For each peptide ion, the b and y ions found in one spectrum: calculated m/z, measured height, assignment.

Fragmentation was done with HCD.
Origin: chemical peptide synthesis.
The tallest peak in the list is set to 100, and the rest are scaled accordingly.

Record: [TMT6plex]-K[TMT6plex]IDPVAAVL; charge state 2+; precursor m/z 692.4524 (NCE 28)
231.170 5 y2
456.800 1 b4^2+
506.334 16 b5^2+
541.852 31 b6^2+
569.366 6 y6
577.371 100 b7^2+
626.905 99 b8^2+
700.512 1 b2
815.539 8 b3
1011.660 1 b5
1082.697 2 b6
1153.734 2 b7

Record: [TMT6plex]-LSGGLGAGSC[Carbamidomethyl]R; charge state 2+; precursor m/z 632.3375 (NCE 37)
175.119 89 y1
335.150 10 y2
343.254 58 b1
430.286 30 b2
479.203 12 y4
487.308 12 b3
544.329 35 b4
550.240 6 y5
607.262 16 y6
657.413 34 b5
714.435 62 b6
720.346 10 y7
777.367 13 y8
785.472 29 b7
834.389 32 y9
842.493 26 b8
921.421 100 y10
929.525 25 b9

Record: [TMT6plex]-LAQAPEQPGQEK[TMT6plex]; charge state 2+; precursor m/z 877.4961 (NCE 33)
343.254 50 b1
376.276 37 y1
414.291 45 b2
505.318 18 y2
542.350 91 b3
571.306 8 y8^2+
606.825 5 y9^2+
613.387 94 b4
633.377 6 y3
690.398 6 y4
706.373 1 y11^2+
710.440 2 b5
787.451 100 y5
839.482 20 b6
915.510 13 y6
967.541 38 b7
1044.552 3 y7
1121.615 2 b9
1141.605 67 y8
1212.642 19 y9
1249.674 4 b10
1340.701 6 y10
1378.716 5 b11
1411.738 13 y11